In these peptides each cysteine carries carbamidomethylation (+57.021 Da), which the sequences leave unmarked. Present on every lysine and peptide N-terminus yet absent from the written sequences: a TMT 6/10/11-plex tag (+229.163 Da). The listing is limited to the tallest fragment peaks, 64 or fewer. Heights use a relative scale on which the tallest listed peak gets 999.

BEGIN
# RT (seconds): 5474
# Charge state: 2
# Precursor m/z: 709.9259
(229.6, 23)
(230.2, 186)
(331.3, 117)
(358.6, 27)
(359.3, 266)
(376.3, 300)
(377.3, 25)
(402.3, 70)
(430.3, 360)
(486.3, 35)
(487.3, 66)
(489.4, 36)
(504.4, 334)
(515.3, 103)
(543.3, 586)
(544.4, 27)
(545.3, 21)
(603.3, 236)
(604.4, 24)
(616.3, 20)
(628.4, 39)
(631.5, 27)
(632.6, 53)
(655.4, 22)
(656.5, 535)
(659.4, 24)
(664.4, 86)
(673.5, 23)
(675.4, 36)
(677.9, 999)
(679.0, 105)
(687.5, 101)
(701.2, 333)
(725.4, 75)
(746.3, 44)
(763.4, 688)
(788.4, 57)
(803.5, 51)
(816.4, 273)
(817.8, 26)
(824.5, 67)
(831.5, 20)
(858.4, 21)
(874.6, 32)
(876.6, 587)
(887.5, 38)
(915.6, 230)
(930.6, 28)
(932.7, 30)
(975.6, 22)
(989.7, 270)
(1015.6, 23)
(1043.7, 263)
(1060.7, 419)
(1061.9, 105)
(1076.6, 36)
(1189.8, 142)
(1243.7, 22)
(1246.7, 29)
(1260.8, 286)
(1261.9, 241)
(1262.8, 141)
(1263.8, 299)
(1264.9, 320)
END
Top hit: EALLCVQK
Estimated probability: 99%
Modified residues: only the fixed ones
Elemental formula: C57[13C]8H113N13[15N]2O17S
Theoretical neutral mass: 1417.8369 Da
Matched intensity: 62%
Bonds covered: 7 of 7
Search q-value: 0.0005
From protein: V-type proton ATPase subunit H (PAPYR_4911, A0ABQ8UIR4)
Precursor neutral mass: 1417.837 Da
Interpreted peaks:
mz,ion
376.3,y1
504.4,y2
603.3,y3
763.4,y4
876.6,y5
989.7,y6
1060.7,y7
359.3,b1
430.3,b2
543.3,b3
656.5,b4
816.4,b5
915.6,b6
486.3,y2-H2O
487.3,y2-NH3
331.3,a1
402.3,a2
515.3,a3
1015.6,a7
1043.7,b7 or y7-NH3
701.2,parent-H2O 2+
377.3,y1 isotope
544.4,b3 isotope
604.4,y3 isotope
1061.9,y7 isotope

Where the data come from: The biological material was derived from Paratrimastix pyriformis. Sample details: material: cells; tmt channels: differential centrifugation subcellular fractions (LOPIT). The enzyme used for digestion was trypsin. Fragmentation was carried out by CID, with Orbitrap Fusion as the instrument. The fragment scans are low resolution (about ±0.5 m/z).